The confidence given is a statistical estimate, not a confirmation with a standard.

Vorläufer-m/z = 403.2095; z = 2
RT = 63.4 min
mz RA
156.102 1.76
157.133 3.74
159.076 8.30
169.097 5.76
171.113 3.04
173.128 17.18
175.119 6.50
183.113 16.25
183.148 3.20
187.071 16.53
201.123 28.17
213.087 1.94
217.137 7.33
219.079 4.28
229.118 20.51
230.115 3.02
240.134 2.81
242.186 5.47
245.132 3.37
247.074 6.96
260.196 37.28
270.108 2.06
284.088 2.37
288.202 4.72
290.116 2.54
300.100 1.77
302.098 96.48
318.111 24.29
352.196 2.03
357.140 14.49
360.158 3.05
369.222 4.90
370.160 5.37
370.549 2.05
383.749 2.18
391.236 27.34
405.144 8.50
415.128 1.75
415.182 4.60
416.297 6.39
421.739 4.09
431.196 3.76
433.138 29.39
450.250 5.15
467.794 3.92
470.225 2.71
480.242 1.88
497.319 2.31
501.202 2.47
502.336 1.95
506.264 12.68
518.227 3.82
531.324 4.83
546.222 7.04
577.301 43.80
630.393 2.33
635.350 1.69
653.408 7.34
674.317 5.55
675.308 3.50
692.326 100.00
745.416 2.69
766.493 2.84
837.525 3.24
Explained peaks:
y2 +LK 260.196
y3 +M 391.236
y4 +D 506.264
y5 +A 577.301
y6 +D 692.326
b2 +ID 229.118
b4 +AD 415.182
b5 +M 546.222
y2-H2O 242.186
y6-H2O 674.317
a2 201.123
a5 518.227
int(DA-CO) 159.076
int(DA) 187.071
int(ML-CO) 217.137
int(DM-CO) 219.079
int(ML) 245.132
int(DM) 247.074
int(DAD) 302.098
int(ADM) 318.111
int(DML) 360.158
int(ADML) 431.196
int(DADM) 433.138
What it could be:
1. IDADMLK (99%)
Theoretical neutral mass: 804.4051 Da; Explained intensity: 74%; Bonds covered: 5 of 6; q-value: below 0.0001; Taxon: Ruegeria pomeroyi; Observed mass: 804.404 Da; Residues whose order the peaks leave open: L6-K7
Probable co-eluting peptide: SIAPAIGVKPPR (3+), giving y1 175.119, y3 369.222, y4 497.319, y6 653.408, y7 766.493, y8 837.525

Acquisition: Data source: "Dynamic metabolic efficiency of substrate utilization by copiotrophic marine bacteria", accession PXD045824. Organisms in this study: Alteromonas macleodii and Ruegeria pomeroyi DSS-3. Sample details: strain: DSS-3; material: cells; medium: acetate. Enzyme used for proteolysis: trypsin. What were the spectra measured on? Orbitrap Fusion.